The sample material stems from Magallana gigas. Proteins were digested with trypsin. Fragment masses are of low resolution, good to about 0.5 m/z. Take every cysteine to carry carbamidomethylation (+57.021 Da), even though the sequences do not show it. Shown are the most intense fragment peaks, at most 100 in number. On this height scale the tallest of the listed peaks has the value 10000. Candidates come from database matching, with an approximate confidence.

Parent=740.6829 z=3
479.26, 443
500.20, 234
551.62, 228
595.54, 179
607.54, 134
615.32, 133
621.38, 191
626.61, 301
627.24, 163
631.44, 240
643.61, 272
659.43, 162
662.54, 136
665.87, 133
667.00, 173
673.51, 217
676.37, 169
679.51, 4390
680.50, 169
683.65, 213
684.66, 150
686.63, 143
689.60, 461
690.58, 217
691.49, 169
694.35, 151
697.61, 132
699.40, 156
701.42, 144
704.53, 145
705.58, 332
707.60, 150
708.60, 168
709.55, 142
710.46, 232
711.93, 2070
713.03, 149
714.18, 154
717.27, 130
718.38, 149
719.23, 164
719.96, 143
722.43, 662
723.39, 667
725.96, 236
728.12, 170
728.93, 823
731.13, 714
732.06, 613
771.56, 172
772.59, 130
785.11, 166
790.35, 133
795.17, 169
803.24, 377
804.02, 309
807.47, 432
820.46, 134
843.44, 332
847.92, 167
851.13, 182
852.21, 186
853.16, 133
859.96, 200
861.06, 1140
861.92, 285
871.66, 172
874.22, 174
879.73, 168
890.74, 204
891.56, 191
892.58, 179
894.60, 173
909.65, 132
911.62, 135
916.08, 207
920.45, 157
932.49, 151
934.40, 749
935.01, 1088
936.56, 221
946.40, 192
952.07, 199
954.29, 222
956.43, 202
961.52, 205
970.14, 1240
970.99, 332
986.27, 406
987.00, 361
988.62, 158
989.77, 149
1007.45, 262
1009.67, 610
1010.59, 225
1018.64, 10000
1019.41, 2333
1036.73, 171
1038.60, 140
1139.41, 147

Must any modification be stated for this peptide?
No, none.

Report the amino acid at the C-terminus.
Lysine, i.e. K.

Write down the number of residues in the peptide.
It contains 20 residues.

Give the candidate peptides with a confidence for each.
SPPAFDLDTSSPHFQNAFNK
Confidence: 99%
Other possibilities: n/a

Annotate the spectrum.
479.26 y4; 500.20 b5; 679.51 y18(3+); 711.93 y19(3+); 843.44 b8; 861.06 y15(2+); 934.40 y16(2+); 970.14 y17(2+); 1018.64 y18(2+)

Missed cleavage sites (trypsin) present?
Zero.

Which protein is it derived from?
Uncharacterized protein (A0A8W8INV4), residues 751 to 770 (shared; other genes: 9).

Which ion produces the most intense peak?
For m/z 1018.64, the assignment is y18(2+): the last 18 residues (PAFDLDTSSPHFQNAFNK), charge 2+.

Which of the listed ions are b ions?
b5 and b8.